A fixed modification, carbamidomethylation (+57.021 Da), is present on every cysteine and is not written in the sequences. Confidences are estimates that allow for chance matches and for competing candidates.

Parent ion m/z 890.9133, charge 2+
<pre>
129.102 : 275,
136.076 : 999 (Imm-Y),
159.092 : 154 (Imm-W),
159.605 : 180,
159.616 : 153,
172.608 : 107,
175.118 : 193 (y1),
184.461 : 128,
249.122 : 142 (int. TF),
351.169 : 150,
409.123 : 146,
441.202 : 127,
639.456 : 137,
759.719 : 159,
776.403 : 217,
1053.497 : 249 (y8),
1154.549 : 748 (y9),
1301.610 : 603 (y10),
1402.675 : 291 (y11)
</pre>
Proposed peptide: ASGYTFTSYDIN[Deamidated]WVR
ID confidence: moderate
Measured neutral mass: 1779.812 Da

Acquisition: The sample comes from Homo sapiens. Conditions of this sample: material: cerebrospinal fluid. The proteins underwent trypsin digestion. The peptides were measured on Q Exactive. Fragment m/z values are singly charged equivalents where a charge could be assigned, and as recorded otherwise.